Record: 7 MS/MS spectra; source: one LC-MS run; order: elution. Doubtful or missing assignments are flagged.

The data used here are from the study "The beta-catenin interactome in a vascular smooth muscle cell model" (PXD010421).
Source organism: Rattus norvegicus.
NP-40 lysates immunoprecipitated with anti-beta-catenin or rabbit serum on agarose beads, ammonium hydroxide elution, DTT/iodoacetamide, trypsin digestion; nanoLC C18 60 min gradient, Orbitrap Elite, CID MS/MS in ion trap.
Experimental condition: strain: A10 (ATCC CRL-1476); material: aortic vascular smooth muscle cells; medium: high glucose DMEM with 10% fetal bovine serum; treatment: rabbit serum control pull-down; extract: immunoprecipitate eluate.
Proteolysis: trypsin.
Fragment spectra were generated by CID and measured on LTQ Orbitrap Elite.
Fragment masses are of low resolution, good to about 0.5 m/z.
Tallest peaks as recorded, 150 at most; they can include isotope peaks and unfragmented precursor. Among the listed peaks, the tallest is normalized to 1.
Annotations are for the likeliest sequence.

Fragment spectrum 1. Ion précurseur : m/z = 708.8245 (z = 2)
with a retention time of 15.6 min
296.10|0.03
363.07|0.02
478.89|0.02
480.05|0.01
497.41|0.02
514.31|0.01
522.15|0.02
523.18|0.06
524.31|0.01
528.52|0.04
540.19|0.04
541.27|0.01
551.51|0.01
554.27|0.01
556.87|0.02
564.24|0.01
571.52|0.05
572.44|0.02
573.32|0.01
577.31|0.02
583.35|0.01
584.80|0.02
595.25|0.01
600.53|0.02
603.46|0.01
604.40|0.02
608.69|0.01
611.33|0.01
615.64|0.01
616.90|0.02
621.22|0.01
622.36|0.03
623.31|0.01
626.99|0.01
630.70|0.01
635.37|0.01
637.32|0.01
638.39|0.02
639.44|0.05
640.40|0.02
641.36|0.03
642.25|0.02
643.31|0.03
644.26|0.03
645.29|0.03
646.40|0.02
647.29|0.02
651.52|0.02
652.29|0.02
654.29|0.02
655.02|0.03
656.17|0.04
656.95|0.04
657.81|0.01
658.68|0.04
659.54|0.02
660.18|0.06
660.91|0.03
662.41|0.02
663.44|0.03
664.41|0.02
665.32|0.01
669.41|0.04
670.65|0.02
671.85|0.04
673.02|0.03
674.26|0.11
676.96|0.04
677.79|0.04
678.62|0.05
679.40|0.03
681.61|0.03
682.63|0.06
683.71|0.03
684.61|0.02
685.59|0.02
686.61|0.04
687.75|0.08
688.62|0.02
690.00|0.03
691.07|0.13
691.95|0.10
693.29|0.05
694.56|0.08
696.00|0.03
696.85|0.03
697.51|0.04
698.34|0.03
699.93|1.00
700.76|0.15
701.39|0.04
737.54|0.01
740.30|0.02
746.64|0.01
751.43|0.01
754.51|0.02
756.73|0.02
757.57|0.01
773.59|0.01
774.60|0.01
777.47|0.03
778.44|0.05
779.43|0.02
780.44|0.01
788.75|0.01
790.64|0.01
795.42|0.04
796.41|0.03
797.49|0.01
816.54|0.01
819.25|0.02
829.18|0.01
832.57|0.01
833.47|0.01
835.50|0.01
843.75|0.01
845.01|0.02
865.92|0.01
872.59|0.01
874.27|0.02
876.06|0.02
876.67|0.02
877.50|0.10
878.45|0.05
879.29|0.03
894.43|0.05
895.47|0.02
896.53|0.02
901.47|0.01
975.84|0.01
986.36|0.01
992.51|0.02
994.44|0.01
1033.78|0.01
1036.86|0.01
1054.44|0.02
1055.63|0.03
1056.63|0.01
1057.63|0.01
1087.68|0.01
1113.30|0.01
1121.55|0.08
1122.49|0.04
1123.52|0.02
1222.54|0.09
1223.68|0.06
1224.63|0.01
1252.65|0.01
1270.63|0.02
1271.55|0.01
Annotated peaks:
622.36 y5
778.44 y7 +GV
877.50 y8 +V
992.51 y9 +D
1121.55 y10 +E
1222.54 y11 +T
296.10 b2 +(cam)-HT
540.19 b4 +ED
639.44 b5 +V
795.42 b7 +GV
894.43 b8 +V
1054.44 b9 +C(cam)
777.47 b7-H2O
699.93 precursor-H2O^2
541.27 b4 iso1
623.31 y5 iso1
640.40 b5 iso1
779.43 y7 iso1
878.45 y8 iso1
895.47 b8 iso1
1122.49 y10 iso1
1223.68 y11 iso1
Shortlist: {"(cam)-HTEDVGVVC(cam)SEK": "50%", "H(cam)TEDVGVVC(cam)SEK": "20%"}
Precursor neutral mass: 1415.634 Da

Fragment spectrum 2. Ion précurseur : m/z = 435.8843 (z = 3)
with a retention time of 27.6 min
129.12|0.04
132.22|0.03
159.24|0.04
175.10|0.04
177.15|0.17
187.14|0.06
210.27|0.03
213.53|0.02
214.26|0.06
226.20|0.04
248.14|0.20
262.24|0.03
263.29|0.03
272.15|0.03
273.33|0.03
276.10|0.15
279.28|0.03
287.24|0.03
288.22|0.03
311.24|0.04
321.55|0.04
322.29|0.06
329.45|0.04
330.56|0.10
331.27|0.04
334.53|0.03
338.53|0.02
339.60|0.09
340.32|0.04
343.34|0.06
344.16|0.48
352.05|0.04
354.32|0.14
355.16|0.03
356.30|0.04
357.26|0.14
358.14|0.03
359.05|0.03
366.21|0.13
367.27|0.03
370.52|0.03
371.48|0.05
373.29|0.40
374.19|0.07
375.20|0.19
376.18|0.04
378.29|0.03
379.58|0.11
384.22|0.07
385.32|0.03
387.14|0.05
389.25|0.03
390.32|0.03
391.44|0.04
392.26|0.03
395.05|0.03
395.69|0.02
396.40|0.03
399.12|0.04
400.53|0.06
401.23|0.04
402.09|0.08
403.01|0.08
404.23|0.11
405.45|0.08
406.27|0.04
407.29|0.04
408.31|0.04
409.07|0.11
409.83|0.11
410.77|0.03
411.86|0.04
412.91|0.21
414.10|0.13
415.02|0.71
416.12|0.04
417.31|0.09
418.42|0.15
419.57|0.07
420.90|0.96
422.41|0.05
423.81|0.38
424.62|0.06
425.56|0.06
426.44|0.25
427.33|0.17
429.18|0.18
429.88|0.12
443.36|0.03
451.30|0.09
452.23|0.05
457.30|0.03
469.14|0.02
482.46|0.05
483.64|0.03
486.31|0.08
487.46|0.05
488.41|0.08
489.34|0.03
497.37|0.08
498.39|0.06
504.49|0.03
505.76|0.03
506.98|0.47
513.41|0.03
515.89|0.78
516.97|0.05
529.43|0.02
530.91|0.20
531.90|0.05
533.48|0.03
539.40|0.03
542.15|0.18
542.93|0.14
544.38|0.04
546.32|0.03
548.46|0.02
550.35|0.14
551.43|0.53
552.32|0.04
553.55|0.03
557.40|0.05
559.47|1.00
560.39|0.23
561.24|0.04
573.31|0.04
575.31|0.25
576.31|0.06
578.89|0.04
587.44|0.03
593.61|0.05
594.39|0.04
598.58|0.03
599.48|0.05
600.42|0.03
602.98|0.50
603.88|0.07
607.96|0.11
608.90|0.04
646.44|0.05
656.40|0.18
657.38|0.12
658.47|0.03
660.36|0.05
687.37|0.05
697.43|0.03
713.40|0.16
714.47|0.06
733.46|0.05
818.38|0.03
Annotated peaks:
175.10 y1 +R
375.20 y3 +TV
488.41 y4 +L
575.31 y5 +S
646.44 y6 +A
733.46 y7 +S
515.89 y9^2 +C(cam)H
344.16 y9^3
551.43 y10^2 +A
276.10 b2 +(cam)-FA
330.56 b5^2 +C(cam)HS
366.21 b6^2 +A
818.38 b7 +S
409.83 b7^2
177.15 a1
248.14 a2
357.26 b6-H2O^2 or y3-H2O
429.88 precursor-H2O^3
376.18 y3 iso1
489.34 y4 iso1
576.31 y5 iso1
Shortlist: {"(cam)-FAC(cam)HSASLTVR": "80%"}
Precursor neutral mass: 1304.631 Da

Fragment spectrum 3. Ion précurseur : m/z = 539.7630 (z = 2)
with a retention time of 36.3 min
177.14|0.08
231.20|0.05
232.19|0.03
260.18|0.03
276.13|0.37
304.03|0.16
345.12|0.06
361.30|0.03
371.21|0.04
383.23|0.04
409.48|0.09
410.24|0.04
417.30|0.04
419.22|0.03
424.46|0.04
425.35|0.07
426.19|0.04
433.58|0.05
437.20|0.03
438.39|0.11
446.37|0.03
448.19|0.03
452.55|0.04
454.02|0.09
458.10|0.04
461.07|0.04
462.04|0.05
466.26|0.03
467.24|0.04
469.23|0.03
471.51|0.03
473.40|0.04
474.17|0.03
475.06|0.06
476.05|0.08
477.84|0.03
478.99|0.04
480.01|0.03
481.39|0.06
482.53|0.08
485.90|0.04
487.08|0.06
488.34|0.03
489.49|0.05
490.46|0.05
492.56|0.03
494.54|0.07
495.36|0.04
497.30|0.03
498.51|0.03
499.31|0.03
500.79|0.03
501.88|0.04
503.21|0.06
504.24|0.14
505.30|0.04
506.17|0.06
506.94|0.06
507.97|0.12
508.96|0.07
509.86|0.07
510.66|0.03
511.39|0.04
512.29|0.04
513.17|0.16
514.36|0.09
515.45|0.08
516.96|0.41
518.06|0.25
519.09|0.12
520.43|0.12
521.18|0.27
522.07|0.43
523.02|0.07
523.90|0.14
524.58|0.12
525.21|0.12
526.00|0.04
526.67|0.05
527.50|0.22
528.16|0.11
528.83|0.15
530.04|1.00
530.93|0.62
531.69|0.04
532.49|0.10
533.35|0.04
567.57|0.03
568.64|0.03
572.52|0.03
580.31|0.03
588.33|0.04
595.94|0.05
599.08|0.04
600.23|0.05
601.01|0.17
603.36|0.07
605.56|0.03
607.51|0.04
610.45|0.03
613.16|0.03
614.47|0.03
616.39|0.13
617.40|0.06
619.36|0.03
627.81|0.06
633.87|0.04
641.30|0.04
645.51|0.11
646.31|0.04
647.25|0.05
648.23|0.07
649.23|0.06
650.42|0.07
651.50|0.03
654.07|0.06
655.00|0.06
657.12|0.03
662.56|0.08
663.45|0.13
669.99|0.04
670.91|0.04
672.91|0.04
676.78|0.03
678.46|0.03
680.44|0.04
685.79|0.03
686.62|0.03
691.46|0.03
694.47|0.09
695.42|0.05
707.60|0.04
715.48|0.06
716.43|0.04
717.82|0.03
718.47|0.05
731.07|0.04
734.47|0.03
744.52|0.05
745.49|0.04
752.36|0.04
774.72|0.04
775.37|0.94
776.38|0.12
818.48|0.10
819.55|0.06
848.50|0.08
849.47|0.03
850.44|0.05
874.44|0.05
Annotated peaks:
775.37 y7
177.14 a1
276.13 a2
304.03 y2 or b2
776.38 y7 iso1
Shortlist: {"(cam)-FVGDADLER": "85%"}
Modifications: carbamidomethylation on the N-terminus
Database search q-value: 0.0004
Precursor neutral mass: 1077.511 Da

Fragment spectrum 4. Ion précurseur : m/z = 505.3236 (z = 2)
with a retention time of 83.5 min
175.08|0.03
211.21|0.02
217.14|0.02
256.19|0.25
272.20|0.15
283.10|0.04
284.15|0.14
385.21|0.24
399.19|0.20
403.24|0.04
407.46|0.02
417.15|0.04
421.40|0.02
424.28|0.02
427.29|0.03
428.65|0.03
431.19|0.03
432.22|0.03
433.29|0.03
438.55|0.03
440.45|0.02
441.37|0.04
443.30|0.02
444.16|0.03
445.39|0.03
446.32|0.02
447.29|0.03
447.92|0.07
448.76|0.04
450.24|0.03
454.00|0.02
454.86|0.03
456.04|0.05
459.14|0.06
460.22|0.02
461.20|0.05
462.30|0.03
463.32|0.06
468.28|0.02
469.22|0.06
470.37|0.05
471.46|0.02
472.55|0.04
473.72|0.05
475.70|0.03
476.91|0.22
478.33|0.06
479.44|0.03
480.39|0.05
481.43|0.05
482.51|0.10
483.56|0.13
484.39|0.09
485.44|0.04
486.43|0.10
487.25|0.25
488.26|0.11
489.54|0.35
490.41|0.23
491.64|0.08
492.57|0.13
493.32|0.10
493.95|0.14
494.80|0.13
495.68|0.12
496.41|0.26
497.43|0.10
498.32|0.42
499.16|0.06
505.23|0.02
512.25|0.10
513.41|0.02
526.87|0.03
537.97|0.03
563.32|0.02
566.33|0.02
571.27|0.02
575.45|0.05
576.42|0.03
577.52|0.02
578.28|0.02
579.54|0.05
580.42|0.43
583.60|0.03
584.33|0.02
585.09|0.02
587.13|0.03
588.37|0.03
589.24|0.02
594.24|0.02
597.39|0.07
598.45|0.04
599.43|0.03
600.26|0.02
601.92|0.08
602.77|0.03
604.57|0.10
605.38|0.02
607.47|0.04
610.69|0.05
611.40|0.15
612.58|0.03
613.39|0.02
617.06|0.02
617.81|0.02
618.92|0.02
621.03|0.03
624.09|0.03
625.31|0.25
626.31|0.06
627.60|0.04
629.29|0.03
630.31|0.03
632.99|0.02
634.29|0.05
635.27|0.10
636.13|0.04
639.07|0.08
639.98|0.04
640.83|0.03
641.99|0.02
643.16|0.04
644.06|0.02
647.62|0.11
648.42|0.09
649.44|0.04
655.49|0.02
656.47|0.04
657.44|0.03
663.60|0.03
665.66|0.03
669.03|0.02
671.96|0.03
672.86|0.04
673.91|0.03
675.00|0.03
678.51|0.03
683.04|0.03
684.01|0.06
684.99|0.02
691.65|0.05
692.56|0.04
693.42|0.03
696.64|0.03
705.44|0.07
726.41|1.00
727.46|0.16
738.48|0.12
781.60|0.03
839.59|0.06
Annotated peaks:
175.08 y1 +R
272.20 y2 +P
385.21 y3 +I
498.32 y4 +I
611.40 y5 +L
726.41 y6 +D
284.15 b2 +(cam)-II
399.19 b3 +D
512.25 b4 +L
625.31 b5 +I
738.48 b6 +I
256.19 a2
496.41 precursor-H2O^2
499.16 y4 iso1
513.41 b4 iso1
612.58 y5 iso1
626.31 b5 iso1
727.46 y6 iso1
Shortlist: {"(cam)-IIDLIIPR": "70%"}
Precursor neutral mass: 1008.633 Da

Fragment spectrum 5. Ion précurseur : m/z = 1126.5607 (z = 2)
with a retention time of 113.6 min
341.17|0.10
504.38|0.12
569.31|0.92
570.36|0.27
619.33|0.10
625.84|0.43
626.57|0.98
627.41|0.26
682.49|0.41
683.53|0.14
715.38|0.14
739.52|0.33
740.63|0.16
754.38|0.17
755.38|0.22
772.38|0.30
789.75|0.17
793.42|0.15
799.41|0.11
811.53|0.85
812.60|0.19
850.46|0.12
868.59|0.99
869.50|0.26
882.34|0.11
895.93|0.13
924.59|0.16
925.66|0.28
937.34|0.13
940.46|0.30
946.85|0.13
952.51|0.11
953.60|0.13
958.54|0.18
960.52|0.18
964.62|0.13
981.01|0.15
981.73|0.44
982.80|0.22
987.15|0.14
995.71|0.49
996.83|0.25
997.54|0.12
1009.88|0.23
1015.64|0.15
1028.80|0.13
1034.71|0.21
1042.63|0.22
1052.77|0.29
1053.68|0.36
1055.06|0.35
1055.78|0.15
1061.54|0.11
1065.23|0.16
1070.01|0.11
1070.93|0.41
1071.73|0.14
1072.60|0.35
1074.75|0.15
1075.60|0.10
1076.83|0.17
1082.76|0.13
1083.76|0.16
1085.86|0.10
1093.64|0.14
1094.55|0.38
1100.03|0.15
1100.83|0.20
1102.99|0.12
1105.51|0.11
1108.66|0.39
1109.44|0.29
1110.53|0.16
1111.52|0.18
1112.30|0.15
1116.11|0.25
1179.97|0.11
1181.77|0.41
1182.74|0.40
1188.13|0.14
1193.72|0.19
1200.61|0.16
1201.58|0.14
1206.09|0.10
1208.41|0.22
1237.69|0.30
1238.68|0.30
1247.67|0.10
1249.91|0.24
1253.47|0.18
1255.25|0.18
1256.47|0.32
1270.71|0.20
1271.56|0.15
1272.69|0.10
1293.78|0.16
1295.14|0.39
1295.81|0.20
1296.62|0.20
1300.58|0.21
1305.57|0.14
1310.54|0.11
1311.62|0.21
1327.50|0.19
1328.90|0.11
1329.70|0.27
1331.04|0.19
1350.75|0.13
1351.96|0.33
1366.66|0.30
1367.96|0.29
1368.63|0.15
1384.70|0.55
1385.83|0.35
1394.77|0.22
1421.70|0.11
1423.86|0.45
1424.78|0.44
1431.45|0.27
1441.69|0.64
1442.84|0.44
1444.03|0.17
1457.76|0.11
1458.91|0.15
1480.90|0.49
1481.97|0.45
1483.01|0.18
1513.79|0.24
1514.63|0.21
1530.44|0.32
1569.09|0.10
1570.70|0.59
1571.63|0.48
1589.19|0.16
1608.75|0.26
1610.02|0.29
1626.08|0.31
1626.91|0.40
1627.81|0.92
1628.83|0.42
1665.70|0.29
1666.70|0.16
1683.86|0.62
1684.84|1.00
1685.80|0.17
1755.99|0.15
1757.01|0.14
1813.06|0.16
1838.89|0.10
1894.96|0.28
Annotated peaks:
569.31 y5
682.49 y6 +L
868.59 y7 +E(cam)
981.73 y8 +I
1052.77 y9 +A
1181.77 y10 +E
1423.86 y12 +EI
1480.90 y13 +G
1627.81 y14 +F
1755.99 y15 +Q
1813.06 y16 +G
772.38 b6
958.54 b8 +GE
1200.61 b10 +IE
1384.70 b12 +AI
1570.70 b13 +E(cam)
1683.86 b14 +L
964.62 y8-NH3
754.38 b6-H2O
755.38 b6-NH3
940.46 b8-H2O
1366.66 b12-H2O
570.36 y5 iso1
683.53 y6 iso1
869.50 y7 iso1
982.80 y8 iso1
1201.58 b10 iso1
1385.83 b12 iso1
1424.78 y12 iso1
1481.97 y13 iso1
1571.63 b13 iso1
1628.83 y14 iso1
1757.01 y15 iso1
Shortlist: {"EYFGQFGEIEAIE(cam)LPIDPK": "70%"}
Precursor neutral mass: 2251.107 Da

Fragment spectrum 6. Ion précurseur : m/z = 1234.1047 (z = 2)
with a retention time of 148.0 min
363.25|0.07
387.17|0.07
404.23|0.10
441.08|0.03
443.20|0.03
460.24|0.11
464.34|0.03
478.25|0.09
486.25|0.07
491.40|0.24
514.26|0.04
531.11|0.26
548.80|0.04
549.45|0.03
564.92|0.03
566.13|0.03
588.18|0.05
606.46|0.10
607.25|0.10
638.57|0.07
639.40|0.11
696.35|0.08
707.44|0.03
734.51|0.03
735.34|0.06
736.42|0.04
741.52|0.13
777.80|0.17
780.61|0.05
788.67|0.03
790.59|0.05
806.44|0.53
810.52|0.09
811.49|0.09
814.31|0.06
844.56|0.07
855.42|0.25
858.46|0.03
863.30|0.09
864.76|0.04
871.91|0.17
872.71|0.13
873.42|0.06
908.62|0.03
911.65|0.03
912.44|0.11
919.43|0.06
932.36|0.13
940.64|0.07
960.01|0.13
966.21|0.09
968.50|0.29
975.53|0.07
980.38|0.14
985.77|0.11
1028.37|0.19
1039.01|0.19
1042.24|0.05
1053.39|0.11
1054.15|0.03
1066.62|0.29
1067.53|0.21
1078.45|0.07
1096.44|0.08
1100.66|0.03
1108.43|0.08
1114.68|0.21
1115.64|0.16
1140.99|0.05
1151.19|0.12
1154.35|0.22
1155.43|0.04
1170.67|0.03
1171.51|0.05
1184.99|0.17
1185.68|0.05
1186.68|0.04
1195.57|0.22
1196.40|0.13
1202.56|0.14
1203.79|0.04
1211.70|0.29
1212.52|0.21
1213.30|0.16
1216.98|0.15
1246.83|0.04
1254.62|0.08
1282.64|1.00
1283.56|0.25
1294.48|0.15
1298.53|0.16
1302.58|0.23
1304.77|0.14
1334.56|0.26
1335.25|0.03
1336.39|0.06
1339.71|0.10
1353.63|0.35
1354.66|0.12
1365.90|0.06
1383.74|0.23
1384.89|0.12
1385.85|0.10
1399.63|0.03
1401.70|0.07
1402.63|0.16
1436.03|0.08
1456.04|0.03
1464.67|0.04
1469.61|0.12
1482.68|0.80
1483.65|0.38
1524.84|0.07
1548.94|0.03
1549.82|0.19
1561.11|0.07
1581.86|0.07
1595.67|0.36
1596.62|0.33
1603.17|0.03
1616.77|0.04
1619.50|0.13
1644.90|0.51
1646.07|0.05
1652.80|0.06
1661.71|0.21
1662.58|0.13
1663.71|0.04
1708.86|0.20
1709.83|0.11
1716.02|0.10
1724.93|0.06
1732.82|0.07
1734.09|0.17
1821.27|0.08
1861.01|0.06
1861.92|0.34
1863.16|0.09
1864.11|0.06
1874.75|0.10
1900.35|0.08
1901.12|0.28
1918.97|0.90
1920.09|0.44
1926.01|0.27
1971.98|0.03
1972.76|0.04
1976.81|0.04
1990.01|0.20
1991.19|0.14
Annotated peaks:
404.23 y3 +QEK
491.40 y4 +S
735.34 y6 +ED
806.44 y7 +A
919.43 y8 +L
1066.62 y9 +F
1195.57 y10 +E
1282.64 y11 +S
1353.63 y12 +A
1482.68 y13 +E
1595.67 y14 +L
1708.86 y15 +L
911.65 y16^2 +L
1918.97 y17 +P
960.01 y17^2
1990.01 y18 +A
1039.01 y19^2 +S
478.25 b3 +(cam)-WFS
1114.68 b9
1185.68 b10 +A
1401.70 b12 +SE
1548.94 b13 +F
1732.82 b15 +LA
1861.92 b16 +E
387.17 y3-NH3
588.18 y5-H2O
1464.67 y13-H2O
1971.98 y18-H2O
460.24 b3-H2O
1254.62 b11-H2O
1383.74 b12-H2O
363.25 a2
844.56 a7
736.42 y6 iso1
1067.53 y9 iso1
1115.64 b9 iso1
1186.68 b10 iso1
1196.40 y10 iso1
1283.56 y11 iso1
1354.66 y12 iso1
1384.89 b12-H2O iso1
1483.65 y13 iso1
1596.62 y14 iso1
1709.83 y15 iso1
1920.09 y17 iso1
1991.19 y18 iso1
Shortlist: {"(cam)-WFSAPLLLEASEFLAEDSQEK": "65%"}
Precursor neutral mass: 2466.195 Da

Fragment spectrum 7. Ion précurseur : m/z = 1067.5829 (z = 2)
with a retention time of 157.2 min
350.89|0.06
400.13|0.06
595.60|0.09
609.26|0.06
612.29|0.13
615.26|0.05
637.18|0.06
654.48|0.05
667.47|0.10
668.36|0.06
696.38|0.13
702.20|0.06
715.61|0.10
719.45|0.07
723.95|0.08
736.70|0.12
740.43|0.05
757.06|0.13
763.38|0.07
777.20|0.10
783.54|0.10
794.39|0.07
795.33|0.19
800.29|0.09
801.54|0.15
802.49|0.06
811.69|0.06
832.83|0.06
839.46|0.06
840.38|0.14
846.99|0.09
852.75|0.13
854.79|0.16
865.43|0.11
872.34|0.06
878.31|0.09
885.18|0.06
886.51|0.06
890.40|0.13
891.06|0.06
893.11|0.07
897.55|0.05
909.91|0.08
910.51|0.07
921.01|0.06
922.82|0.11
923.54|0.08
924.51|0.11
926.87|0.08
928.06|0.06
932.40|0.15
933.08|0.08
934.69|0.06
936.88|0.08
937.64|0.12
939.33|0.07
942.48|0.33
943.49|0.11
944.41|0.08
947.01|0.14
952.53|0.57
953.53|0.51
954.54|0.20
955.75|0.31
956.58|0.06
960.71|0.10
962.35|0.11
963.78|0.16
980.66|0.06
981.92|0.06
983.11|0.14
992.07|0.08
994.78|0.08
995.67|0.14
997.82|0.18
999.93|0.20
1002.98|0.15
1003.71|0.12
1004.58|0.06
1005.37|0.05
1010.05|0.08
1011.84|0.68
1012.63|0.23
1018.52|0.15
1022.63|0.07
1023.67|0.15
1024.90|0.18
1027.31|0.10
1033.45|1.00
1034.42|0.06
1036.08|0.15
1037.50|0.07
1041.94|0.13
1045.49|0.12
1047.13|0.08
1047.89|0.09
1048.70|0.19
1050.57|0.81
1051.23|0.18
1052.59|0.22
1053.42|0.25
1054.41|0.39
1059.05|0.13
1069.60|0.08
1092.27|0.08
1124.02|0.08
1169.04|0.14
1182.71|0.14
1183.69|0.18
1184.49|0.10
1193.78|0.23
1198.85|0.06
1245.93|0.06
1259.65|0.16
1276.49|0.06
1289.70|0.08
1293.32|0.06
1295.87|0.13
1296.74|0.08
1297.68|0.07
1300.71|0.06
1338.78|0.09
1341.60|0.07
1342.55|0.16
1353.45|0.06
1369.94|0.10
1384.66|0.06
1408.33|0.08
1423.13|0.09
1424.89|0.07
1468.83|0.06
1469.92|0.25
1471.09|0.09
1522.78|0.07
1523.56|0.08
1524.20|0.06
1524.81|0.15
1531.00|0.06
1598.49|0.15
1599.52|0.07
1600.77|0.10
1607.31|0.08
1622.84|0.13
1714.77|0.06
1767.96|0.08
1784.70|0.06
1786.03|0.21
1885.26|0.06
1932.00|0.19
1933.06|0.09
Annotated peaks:
794.39 y7
1069.60 y9 +QF
1182.71 y10 +L
1295.87 y11 +L
1522.78 y13 +VQ
400.13 b4
612.29 b6 +LV
839.46 b8 +VQ
952.53 b9 +L
1193.78 b11 +LQ
1468.83 b13 +FQ
934.69 b9-H2O
1048.70 b10-NH3
1296.74 y11 iso1
Shortlist: {"(cam)-TLAGLVVQLLQFQEDAFGK": "40%"}
Precursor neutral mass: 2133.151 Da